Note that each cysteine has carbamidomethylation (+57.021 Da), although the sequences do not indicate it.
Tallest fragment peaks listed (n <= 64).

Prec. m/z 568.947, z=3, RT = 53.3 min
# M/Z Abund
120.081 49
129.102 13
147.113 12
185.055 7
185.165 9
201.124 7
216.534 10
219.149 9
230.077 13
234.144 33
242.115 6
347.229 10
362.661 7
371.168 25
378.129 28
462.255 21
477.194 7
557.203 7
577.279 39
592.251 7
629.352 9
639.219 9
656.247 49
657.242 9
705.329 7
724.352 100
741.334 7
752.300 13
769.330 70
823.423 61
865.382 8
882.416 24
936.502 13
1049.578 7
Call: DNAM[+15.9949]HALIVFDDLSK (99%)
Formula: C74H117N19O25S
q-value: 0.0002
Precursor neutral mass: 1703.819 Da
Stretches of unproven order: D1-N2, A3-M4, H5-A6
Peak labels:
120.081 imm. F
129.102 y1-H2O
147.113 y1
201.124 internal-LS
230.077 b2
234.144 y2
347.229 y3
378.129 internal-FDD
462.255 y4
477.194 internal-VFDD
577.279 y5
592.251 b6-CH4SO
629.352 y11^2
639.219 b6-NH3
656.247 b6
705.329 b7-CH4SO
724.352 y6
741.334 a7
752.300 b7-NH3
769.330 b7
823.423 y7
865.382 b8-NH3
882.416 b8
936.502 y8
1049.578 y9

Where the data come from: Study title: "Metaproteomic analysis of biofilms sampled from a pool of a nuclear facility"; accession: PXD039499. Sample conditions: organism: biofilm bacterial community (Sphingomonas, Caulobacter, Acidovorax); material: biofilm scraped from pool wall; setting: storage pool for radioactive materials in a nuclear facility. Digestion was done with trypsin. For these measurements the instrument was Q Exactive HF.